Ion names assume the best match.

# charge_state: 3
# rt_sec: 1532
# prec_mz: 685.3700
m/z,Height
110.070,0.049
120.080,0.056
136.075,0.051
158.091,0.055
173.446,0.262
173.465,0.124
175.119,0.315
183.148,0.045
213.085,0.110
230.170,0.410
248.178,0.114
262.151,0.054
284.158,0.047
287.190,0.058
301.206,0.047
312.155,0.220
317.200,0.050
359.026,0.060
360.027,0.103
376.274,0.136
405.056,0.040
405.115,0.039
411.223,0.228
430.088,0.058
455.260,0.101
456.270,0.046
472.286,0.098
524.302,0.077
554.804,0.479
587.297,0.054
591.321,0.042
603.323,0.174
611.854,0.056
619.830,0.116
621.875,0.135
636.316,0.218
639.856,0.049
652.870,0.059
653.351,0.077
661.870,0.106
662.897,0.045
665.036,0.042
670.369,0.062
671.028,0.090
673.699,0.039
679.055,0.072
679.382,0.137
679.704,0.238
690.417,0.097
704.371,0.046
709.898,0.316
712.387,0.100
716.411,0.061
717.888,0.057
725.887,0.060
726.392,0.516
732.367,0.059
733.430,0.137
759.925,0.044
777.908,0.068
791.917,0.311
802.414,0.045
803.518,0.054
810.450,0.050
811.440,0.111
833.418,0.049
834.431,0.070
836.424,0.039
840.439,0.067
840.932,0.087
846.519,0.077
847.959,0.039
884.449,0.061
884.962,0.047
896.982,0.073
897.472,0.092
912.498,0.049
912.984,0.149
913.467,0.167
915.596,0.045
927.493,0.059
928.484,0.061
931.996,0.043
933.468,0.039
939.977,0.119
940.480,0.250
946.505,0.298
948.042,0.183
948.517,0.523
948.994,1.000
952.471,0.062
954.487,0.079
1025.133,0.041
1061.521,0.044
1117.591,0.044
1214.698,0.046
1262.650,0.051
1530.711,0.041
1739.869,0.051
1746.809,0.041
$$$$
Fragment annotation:
  175.119 y1 +R
  262.151 y2 +S
  472.286 y4 +PL
  603.323 y5 +M
  732.367 y6 +E
  833.418 y7 +T
  946.505 y8 +L
  1061.521 y9 +D
  709.898 y10²⁺ +K(tmt)
  884.449 y13²⁺ +FSD
  287.190 b1 +(tmt)-G
  636.316 b4 +FSD
  554.804 b6²⁺ +K(tmt)D
  661.870 b8²⁺ +LT
  726.392 b9²⁺ +E
  791.917 b10²⁺ +M
  840.439 b11²⁺ +P
  896.982 b12²⁺ +L
  158.091 y1-NH3
  455.260 y4-NH3
  928.484 y8-H2O
  802.414 y12-NH3²⁺
  652.870 b8-H2O²⁺
  653.351 b8-NH3²⁺
  717.888 b9-NH3²⁺
  679.704 precursor-NH3³⁺
  120.080 F immonium
  230.170 intact tag
Best hit: (tmt)-GFSDK(tmt)DLTEMPLSR (near certain, 99%)
Formula: C84[13C]8H150N20[15N]2O28S
Monoisotopic mass: 2053.0920 Da
Precursor error: -1.8 ppm
Neutral mass: 2053.088 Da

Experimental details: The sample comes from Arabidopsis thaliana. Conditions of this sample: material: seedling. The digest was prepared with trypsin. The fragmentation method was HCD, and the measurements were made on Q Exactive.